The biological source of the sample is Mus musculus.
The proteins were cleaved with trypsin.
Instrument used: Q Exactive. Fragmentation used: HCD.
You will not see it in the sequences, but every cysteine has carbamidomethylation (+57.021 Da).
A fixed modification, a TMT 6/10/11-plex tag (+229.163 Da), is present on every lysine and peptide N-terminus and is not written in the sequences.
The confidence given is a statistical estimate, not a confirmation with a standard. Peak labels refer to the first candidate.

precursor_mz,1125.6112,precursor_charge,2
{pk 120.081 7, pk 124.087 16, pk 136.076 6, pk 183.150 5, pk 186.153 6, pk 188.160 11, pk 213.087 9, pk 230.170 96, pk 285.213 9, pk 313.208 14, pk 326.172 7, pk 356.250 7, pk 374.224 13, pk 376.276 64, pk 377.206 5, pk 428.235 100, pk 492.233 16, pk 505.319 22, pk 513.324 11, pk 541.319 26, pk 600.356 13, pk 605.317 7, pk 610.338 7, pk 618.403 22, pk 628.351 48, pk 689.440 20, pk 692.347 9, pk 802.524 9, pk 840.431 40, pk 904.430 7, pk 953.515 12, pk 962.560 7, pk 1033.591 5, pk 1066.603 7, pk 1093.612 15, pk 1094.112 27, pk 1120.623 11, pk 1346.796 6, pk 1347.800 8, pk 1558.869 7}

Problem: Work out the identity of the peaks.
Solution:
- 376.276: y1
- 505.319: y2
- 618.403: y3
- 689.440: y4
- 802.524: y5
- 962.560: y6
- 1033.591: y7
- 1120.623: y8
- 1346.796: y10
- 1558.869: y12
- 377.206: b1
- 492.233: b2
- 605.317: b3
- 692.347: b4
- 904.430: b6
- 428.235: b2-64
- 541.319: b3-64
- 628.351: b4-64
- 840.431: b6-64
- 953.515: b7-64
- 1066.603: b8-64
- 1093.612: p-64^2
- 326.172: int. PDL
- 230.170: intact tag
- 1094.112: p-64^2 13C
- 1347.800: y10 13C

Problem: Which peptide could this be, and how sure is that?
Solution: M(ox)DLSPDLISACLALEK, 99%

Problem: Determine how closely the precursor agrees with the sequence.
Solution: Using the theoretical m/z of 1125.6099, one obtains an error of +1.1 ppm.